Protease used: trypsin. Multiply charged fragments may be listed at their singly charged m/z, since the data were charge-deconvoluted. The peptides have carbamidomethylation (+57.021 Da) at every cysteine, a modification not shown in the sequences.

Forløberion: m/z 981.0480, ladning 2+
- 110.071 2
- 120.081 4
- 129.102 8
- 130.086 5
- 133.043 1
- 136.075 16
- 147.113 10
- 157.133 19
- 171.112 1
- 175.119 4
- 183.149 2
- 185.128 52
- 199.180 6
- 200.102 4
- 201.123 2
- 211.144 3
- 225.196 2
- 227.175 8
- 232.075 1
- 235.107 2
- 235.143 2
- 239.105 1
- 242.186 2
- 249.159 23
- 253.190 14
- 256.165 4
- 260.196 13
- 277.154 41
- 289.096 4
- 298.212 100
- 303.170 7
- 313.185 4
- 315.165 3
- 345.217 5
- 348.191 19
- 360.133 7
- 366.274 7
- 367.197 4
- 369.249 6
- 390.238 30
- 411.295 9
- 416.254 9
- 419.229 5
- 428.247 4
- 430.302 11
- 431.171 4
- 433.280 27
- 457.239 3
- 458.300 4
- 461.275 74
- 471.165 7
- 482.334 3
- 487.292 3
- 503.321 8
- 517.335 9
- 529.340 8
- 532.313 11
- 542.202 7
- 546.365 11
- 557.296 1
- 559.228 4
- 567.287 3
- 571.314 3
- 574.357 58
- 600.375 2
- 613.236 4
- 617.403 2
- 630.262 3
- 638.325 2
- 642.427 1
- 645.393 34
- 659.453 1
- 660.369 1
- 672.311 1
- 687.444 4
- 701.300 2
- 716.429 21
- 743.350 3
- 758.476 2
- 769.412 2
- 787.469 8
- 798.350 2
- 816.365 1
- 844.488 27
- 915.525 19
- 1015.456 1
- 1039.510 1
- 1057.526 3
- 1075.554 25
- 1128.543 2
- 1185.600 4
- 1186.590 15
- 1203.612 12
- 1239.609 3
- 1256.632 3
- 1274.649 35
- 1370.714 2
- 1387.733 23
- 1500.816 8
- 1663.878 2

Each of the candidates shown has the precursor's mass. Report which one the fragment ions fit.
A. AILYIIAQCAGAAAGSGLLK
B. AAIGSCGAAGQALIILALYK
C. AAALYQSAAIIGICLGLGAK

A
The number of matched b and y ions is 21 for A, 6 for B and 1 for C.

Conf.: secure
Assignments:
- y1, 147.113
- y2, 260.196
- y4, 430.302
- y5, 517.335
- y7, 645.393
- y8, 716.429
- y9, 787.469
- y10, 844.488
- y11, 915.525
- y12, 1075.554
- y13, 1203.612
- y14, 1274.649
- y16, 1500.816
- y17, 1663.878
- b2, 185.128
- b3, 298.212
- b4, 461.275
- b5, 574.357
- b6, 687.444
- b7, 758.476
- b14, 1387.733
- y1-H2O, 129.102
- y1-NH3, 130.086
- y2-H2O, 242.186
- y13-H2O, 1185.600
- y13-NH3, 1186.590
- y14-H2O, 1256.632
- b14-NH3, 1370.714
- a2, 157.133
- a4, 433.280
- a5, 546.365
- GL internal, 171.112
- IL-CO internal, 199.180
- AQ internal, 200.102
- IL internal, 227.175
- CA internal, 232.075
- LY-CO internal, 249.159
- LY internal, 277.154
- QC internal, 289.096
- IAQ internal, 313.185
- GSGL internal, 315.165
- AQC internal, 360.133
- ILY internal, 390.238
- AQCA internal, 431.171
- ILYI internal, 503.321
- imm(C(cam)), 133.043
- imm(Y), 136.075